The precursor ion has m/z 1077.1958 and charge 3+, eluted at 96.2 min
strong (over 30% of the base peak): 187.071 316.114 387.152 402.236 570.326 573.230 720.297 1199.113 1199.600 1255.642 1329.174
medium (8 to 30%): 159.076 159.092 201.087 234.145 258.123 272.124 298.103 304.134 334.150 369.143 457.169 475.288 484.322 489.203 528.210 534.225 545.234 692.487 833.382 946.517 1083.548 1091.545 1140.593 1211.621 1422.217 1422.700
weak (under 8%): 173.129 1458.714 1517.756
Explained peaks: 159.076 (a2); 159.092 (imm. W); 187.071 (b2); 201.087 (internal AE); 234.145 (y2); 258.123 (internal AW); 272.124 (internal AEA); 298.103 (b3-H2O); 316.114 (b3); 369.143 (b4-H2O); 387.152 (b4); 475.288 (y4); 545.234 (a5); 573.230 (b5); 720.297 (b6); 833.382 (b7); 946.517 (y8); 1091.545 (y19²⁺); 1140.593 (y10); 1199.113 (y21²⁺); 1211.621 (y11); 1255.642 (y22²⁺); 1329.174 (y23²⁺); 1422.217 (y24²⁺)
Best candidate: DAEAWFISQTEELNREVAGHTEQLQISK
Conf.: 90%
Mods: none
Monoisotopic mass: 3228.5687 Da
Mass error: -1.0 ppm
Explained intensity: 72%
Backbone bonds with an ion: 12 of 27
Protein match: Keratin, type I cytoskeletal 19 (KRT19, P08728)
Location: 265-292
Protein's organism: Bos taurus

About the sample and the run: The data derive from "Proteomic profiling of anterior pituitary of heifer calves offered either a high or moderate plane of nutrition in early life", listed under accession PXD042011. The sample analysed here came from Bos taurus. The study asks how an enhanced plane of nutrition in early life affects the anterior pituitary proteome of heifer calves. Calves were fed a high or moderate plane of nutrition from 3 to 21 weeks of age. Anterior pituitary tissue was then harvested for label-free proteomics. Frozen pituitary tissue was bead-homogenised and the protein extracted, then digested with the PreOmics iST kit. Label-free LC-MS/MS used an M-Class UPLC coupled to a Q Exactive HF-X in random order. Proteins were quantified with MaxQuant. The sample: material: anterior pituitary; time: 21 weeks of age. Proteolytic enzyme: trypsin. Ions fragmented via HCD.